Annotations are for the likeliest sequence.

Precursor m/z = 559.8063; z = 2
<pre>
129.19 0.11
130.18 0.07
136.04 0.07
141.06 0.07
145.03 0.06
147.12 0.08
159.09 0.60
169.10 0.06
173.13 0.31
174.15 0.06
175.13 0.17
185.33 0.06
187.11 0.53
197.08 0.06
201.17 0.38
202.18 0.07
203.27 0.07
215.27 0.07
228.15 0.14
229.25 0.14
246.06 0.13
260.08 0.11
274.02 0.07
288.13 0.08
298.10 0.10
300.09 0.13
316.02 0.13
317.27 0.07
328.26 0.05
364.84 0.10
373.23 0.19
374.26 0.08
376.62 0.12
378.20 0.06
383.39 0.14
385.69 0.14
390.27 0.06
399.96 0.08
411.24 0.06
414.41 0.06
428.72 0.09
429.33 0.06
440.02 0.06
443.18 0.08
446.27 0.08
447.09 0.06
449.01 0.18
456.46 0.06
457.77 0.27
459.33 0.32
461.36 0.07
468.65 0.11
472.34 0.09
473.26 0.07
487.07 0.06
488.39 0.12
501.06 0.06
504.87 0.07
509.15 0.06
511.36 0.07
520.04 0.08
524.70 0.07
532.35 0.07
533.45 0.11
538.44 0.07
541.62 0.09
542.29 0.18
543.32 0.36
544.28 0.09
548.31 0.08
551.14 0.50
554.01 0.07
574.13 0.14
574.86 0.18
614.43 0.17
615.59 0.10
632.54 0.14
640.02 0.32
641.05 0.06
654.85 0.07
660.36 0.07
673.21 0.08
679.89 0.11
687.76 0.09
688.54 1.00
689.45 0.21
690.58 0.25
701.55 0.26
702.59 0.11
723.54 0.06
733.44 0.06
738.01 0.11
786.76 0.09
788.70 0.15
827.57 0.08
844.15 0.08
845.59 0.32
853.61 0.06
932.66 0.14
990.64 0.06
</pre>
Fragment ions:
* 129.19 = y1-H2O
* 147.12 = y1
* 159.09 = a2
* 169.10 = b2-H2O
* 187.11 = b2
* 246.06 = a3
* 260.08 = y2
* 274.02 = b3
* 373.23 = y3
* 390.27 = a5
* 472.34 = y4
* 543.32 = y5
* 544.28 = y5 13C
* 551.14 = precursor-H2O(2+)
* 614.43 = y6
* 701.55 = y7
* 702.59 = y7 13C
* 788.70 = y8
* 827.57 = y9-H2O
* 845.59 = y9
* 932.66 = y10
First choice: DASGSSAAVLLK
Confidence in the match: near certain
Also possible: none in contention
Modifications: none | Molecular formula: C47H83N13O18 | Mass error: +0.1 ppm | Explained intensity: 31% | Bond coverage: 10 of 11 | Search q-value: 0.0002 | Taxon: Methylorubrum extorquens | Precursor neutral mass: 1117.598 Da

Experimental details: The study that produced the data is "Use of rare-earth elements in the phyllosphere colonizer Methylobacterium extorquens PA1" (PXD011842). Sample: Methylorubrum extorquens PA1. The sample: strain: PA1; material: bacterial cells; setting: in planta (Arabidopsis thaliana phyllosphere). Proteolysis: trypsin. These are HCD spectra acquired on Orbitrap Fusion. Fragments were measured at unit resolution, so match them within 0.5 m/z.